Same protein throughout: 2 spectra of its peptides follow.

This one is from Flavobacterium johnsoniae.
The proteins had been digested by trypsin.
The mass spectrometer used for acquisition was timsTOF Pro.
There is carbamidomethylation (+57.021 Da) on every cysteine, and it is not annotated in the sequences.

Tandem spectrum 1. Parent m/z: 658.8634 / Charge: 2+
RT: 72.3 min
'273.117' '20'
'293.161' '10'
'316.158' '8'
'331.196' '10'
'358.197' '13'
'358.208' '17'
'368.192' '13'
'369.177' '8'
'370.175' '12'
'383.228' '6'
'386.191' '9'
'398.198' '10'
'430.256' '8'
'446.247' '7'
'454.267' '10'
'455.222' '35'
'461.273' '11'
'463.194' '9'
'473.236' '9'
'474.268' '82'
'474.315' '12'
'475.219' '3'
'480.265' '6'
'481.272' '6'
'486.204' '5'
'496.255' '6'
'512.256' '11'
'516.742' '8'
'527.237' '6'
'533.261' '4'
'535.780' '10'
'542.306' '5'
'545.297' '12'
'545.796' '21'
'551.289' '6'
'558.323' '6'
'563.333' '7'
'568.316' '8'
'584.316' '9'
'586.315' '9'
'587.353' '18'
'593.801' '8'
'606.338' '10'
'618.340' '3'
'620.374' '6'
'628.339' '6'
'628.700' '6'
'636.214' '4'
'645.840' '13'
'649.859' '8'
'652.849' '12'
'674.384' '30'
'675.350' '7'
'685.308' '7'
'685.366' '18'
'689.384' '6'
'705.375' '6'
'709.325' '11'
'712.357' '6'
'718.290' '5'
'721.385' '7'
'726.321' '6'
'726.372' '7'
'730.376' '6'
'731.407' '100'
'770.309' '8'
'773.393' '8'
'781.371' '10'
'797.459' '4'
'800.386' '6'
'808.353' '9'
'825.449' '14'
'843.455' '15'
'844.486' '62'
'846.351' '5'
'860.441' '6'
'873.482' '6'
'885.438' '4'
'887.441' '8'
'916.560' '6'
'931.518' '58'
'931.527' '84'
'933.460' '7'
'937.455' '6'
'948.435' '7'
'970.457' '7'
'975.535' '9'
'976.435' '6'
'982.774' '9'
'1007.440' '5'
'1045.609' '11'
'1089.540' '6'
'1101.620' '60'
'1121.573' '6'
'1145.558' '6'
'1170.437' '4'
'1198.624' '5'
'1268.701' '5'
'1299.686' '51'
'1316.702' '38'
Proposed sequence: SQGLSIGSLPTTR
Certainty: firm
Other candidates: nothing close
Ion assignments: b3 = 273.117, b4-18 = 368.192, b4-17 = 369.177, b5-18 = 455.222, b5 = 473.236, y4 = 474.268, y11-18^2 = 542.306, a6 = 558.323, b6-18 = 568.316, b6 = 586.315, y5 = 587.353, y12-18^2 = 606.338, p-18^2 = 649.859, y6 = 674.384, b8-18 = 712.357, b8 = 730.376, y7 = 731.407, b9-18 = 825.449, b9 = 843.455, y8 = 844.486, y9 = 931.518, y11 = 1101.620

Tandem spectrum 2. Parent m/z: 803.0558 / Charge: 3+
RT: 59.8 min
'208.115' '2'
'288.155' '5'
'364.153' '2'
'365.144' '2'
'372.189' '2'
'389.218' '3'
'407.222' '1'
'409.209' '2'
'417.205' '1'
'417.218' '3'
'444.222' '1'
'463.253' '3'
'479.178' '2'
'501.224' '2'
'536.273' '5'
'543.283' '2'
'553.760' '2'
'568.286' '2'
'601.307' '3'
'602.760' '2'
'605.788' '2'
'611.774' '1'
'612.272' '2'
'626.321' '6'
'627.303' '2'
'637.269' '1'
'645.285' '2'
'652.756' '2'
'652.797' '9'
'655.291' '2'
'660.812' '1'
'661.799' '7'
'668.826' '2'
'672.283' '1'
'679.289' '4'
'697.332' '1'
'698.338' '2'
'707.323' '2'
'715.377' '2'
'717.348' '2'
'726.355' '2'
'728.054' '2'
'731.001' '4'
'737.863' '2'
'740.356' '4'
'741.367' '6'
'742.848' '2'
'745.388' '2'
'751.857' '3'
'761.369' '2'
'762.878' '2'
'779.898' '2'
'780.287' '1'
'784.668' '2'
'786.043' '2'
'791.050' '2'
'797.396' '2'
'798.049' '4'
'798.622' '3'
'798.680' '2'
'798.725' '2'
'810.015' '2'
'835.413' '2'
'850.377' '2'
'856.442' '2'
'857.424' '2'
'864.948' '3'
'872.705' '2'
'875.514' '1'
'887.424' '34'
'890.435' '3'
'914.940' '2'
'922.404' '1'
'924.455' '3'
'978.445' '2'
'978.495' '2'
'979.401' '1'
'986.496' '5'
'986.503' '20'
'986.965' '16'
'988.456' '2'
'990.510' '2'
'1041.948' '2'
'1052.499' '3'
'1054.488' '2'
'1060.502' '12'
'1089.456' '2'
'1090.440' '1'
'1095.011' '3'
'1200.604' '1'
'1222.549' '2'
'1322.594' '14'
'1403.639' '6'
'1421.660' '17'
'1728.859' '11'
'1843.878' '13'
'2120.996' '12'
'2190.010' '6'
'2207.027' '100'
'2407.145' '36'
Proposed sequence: SISFEDGNEKTNVVFNYTNTK
Certainty: firm
Other candidates: nothing close
Ion assignments: b3 = 288.155, internal SFE = 364.153, internal NEK = 372.189, b4-18 = 417.218, y7^2 = 444.222, y4 = 463.253, internal SFED = 479.178, y9^2 = 543.283, y5 = 626.321, b12-18^2 = 652.797, b12^2 = 661.799, b6 = 679.289, y6 = 740.356, b14-18^2 = 751.857, y15^2 = 864.948, y7 = 887.424, y17-17^2 = 978.445, b9 = 979.401, y8 = 986.496, y17^2 = 986.965, y18^2 = 1060.502, y19-18^2 = 1095.011, b12 = 1322.594, b13-18 = 1403.639, b13 = 1421.660, y15 = 1728.859, y16 = 1843.878, y19-17 = 2190.010, y19 = 2207.027, p = 2407.145

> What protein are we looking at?
SusC-like TonB-dependent receptor (Fjoh_0403, A5FMY7).

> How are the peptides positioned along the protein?
SISFEDGNEKTNVVFNYTNTK (366-386), SQGLSIGSLPTTR (1061-1073).

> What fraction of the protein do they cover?
3% of the protein: 34 of 1083 residues.